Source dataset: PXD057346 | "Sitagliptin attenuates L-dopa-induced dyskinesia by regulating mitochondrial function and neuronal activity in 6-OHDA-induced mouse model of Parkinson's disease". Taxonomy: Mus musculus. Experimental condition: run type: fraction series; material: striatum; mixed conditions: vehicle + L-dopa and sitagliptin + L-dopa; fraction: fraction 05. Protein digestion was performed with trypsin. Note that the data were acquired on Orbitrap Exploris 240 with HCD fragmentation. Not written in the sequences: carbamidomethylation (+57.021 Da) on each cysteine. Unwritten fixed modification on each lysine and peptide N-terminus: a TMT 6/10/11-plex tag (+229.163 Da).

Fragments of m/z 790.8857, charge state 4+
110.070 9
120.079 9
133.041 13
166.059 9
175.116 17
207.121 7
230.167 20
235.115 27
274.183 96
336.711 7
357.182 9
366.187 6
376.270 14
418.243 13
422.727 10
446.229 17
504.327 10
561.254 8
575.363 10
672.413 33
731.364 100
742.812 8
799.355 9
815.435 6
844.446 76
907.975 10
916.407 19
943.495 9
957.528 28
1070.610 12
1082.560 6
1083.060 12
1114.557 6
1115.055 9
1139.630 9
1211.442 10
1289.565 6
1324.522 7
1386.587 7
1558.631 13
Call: STPTDLILCVPHLYSCLEDRN(+0.98)GDVR [near certain, 98%]
Modifications: deamidation on N21 | Elemental formula: C132[13C]4H219N36[15N]O45S2 | Calculated mass: 3159.5532 Da | Explained intensity: 68% | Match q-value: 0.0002 | Protein match: Cytoskeleton-associated protein 5 (Ckap5, K3W4R5) | Location: 1011-1035 | Protein's organism: Mus musculus | Residues the ladder does not order: S1-T2, P3-D5, C9-V10, P11-H12, Y14-R20, G22-D23
Peak identities:
  731.364 b5
  274.183 y2
  844.446 b6
  957.528 b7
  235.115 PH internal
  230.167 whole tag
  916.407 y15^2+
  175.116 y1
  446.229 y4
  133.041 Imm-C(cam)
  418.243 b2
  1070.610 b8
  110.070 Imm-H
  799.355 y13^2+
  742.812 y12^2+
  561.254 y5
  207.121 PH-CO internal